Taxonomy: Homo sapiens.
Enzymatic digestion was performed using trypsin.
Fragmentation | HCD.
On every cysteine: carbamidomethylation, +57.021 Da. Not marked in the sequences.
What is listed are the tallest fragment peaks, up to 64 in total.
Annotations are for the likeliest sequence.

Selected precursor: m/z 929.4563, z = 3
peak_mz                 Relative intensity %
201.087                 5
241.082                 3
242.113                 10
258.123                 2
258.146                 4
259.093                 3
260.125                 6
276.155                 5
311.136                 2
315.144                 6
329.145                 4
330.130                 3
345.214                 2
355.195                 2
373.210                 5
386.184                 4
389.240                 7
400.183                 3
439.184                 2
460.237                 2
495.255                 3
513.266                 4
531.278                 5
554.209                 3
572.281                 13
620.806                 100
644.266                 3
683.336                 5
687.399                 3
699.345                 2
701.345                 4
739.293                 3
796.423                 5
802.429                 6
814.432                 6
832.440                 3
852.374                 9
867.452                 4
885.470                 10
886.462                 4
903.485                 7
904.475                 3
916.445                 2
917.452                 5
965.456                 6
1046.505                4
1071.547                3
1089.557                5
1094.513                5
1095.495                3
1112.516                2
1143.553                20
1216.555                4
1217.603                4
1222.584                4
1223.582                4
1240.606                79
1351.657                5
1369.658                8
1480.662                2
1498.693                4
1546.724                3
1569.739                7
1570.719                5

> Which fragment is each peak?
int. AE 201.087
int. EE-H2O 241.082
b3-H2O 242.113
int. AW 258.123
y2-H2O 258.146
int. EE 259.093
b3 260.125
y2 276.155
int. QAE-H2O 311.136
int. WQ 315.144
int. QAE 329.145
int. AEE 330.130
a4 345.214
b4-H2O 355.195
b4 373.210
int. AWQ 386.184
y3 389.240
int. PPED 439.184
b5 460.237
b6-H2O 513.266
b6 531.278
int. PPEDD 554.209
y10^2 572.281
y11^2 620.806
y6 687.399
b8-H2O 701.345
y7 802.429
b9-H2O 814.432
b9 832.440
b10-H2O 885.470
b10 903.485
y8 917.452
y9 1046.505
b11-H2O 1071.547
b11 1089.557
y10 1143.553
b12 1217.603
y11-H2O 1222.584
y11-NH3 1223.582
y11 1240.606
y12-H2O 1351.657
y12 1369.658
y13-H2O 1480.662
y13 1498.693
b15 1546.724
y14 1569.739

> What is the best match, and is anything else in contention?
1. TSALSASTLAWQAEEPPEDDANIIEK	99%

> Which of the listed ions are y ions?
y2, y3, y6, y7, y8, y9, y10, y11, y12, y13 and y14.

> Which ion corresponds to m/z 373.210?
Peak at m/z 373.210, assigned b4: the first 4 residues (TSAL), charge 1+.

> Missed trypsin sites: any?
No, none.

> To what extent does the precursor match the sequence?
We calculate m/z 929.4504, so the error is +6.3 ppm.